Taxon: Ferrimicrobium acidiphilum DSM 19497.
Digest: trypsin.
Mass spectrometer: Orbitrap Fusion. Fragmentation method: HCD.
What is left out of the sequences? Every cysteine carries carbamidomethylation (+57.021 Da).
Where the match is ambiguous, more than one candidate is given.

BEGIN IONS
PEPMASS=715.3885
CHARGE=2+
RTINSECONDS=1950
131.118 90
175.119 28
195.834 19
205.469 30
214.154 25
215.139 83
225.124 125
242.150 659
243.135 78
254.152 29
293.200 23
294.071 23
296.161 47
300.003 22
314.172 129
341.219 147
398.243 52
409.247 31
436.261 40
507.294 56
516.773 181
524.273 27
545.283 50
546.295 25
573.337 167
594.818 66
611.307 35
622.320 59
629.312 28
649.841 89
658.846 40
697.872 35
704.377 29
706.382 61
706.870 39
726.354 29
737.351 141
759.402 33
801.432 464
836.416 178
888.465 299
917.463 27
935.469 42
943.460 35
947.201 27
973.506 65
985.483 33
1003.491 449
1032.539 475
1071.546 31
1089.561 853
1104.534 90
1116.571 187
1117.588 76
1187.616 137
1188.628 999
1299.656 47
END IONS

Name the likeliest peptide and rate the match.
IQVGPVVDDAAFAK (prob. 0.99)

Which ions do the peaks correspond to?
1188.628 (y12) | 1089.561 (y11) | 242.150 (b2) | 1032.539 (y10) | 516.773 (y10++) | 836.416 (y8) | 341.219 (b3) | 737.351 (y7) | 314.172 (int. VVD) | 225.124 (b2-NH3) | 649.841 (y13-H2O++) | 594.818 (y12++) | 706.382 (parent-H2O++) | 622.320 (y6) | 507.294 (y5) | 398.243 (b4) | 545.283 (y11++) | 1299.656 (y13-NH3) | 436.261 (y4) | 658.846 (y13++) | 706.870 (parent-NH3++) | 1071.546 (y11-H2O) | 254.152 (int. VGP) | 214.154 (a2)

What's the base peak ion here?
That peak, m/z 1188.628, is y12: the last 12 residues (VGPVVDDAAFAK), charge 1+.

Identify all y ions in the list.
y4, y5, y6, y7, y8, y10, y11, y12 and y13.